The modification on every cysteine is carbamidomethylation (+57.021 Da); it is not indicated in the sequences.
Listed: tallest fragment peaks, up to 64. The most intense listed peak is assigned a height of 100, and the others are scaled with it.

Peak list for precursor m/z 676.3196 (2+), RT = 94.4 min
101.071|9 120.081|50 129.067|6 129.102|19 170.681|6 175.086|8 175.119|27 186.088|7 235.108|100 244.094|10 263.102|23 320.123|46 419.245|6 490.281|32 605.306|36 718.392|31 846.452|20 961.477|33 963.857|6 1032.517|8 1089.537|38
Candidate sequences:
  DFGADQLDAMLR (0.99)
PTMs: none
Monoisotopic mass: 1350.6238 Da
Explained intensity: 91%
Observed mass: 1350.625 Da
Residues whose order the peaks leave open: D1-F2, M10-L11
Fragment assignments:
imm Q: 101.071
imm F: 120.081
int GA: 129.067
y1: 175.119
a2: 235.108
int DQ: 244.094
b2: 263.102
b3: 320.123
y3: 419.245
y4: 490.281
y5: 605.306
y6: 718.392
y7: 846.452
y8: 961.477
y9: 1032.517
y10: 1089.537

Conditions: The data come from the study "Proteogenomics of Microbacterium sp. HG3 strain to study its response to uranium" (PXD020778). Source organism: Microbacterium sp. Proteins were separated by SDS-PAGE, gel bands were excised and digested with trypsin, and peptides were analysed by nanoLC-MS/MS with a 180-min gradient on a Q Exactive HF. For digestion, trypsin was used. The instrument used was Q Exactive HF.